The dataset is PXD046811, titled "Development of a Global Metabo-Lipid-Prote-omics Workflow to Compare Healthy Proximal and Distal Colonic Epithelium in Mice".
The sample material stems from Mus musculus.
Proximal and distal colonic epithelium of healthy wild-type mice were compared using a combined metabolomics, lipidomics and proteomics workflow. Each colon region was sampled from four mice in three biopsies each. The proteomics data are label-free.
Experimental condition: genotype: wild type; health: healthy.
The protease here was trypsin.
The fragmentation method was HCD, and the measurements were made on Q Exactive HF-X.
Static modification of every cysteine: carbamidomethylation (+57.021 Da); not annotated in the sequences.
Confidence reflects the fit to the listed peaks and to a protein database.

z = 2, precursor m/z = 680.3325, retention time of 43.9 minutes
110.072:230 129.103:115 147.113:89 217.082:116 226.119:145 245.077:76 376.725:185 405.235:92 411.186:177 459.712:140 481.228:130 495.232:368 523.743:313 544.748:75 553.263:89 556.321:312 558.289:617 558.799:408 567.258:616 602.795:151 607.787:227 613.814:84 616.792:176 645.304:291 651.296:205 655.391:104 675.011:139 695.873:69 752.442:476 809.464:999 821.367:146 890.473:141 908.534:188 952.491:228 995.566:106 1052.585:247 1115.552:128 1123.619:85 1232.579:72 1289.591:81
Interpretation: DEPQSQWDKVK (55%); alternatively another sequence or form (45%)
Peak identities: 558.289 y9++, 890.473 y7, 217.082 a2, 129.103 y1-H2O, 147.113 y1, 613.814 y10-H2O++, 245.077 b2